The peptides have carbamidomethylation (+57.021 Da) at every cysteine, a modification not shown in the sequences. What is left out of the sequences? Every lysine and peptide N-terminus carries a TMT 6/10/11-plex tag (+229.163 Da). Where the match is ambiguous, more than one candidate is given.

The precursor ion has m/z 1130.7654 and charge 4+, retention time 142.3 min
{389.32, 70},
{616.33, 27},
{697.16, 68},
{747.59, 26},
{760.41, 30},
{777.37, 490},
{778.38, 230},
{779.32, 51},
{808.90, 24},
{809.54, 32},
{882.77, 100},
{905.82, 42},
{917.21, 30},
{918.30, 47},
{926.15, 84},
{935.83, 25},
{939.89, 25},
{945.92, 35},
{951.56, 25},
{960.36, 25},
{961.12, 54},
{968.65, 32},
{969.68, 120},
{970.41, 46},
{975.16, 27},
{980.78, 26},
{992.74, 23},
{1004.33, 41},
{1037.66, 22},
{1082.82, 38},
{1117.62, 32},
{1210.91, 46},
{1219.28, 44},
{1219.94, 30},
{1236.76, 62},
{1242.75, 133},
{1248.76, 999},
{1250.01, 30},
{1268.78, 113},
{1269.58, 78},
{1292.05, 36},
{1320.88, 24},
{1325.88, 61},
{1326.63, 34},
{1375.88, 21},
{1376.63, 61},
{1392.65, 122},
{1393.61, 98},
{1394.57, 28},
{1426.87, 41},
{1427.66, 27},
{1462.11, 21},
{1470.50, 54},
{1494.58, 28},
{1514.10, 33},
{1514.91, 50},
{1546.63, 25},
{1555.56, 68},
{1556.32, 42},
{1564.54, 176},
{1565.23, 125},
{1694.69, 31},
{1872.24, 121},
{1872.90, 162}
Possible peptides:
* ELQDHSN[Deamidated]QSSFNFSSPESWVNTTSSTPYQNIPCNGSSR (prob. 25%)
* ELQDHSNQSSFNFSSPESWVN[Deamidated]TTSSTPYQNIPCNGSSR (prob. 20%)
* ELQDHSNQSSFNFSSPESWVNTTSSTPYQNIPCNGSSR picked at isotope +1 (prob. 15%)
* ELQDHSNQSSFN[Deamidated]FSSPESWVNTTSSTPYQNIPCNGSSR (prob. 10%)
* something unlisted (prob. 30%)
Observed mass: 4519.032 Da
Marked peaks under the best match: 777.37 y(7), 1004.33 y(9), 1392.65 y(12), 747.59 y(13)^2, 809.54 b(12)^2, 882.77 b(13)^2, 969.68 b(15)^2, 1376.63 b(22)^2, 1514.10 b(25)^2, 1564.54 b(26)^2, 1694.69 b(28)^2, 1872.24 b(31)^2, 1248.76 b(31)^3, 778.38 y(7) iso1, 1393.61 y(12) iso1

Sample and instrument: Sample source (organism): Homo sapiens. Experimental condition: run type: fraction series; strain: Jurkat; material: cells; health: T-cell acute lymphoblastic leukemia cell line; time: 4 hours; tmt channels: vehicle (DMSO) x3, ALV1 1 µM, ALV2 1 µM; fraction: 8. The digest was prepared with trypsin. Acquired on Orbitrap Fusion Lumos with CID. Fragment masses are of low resolution, good to about 0.5 m/z.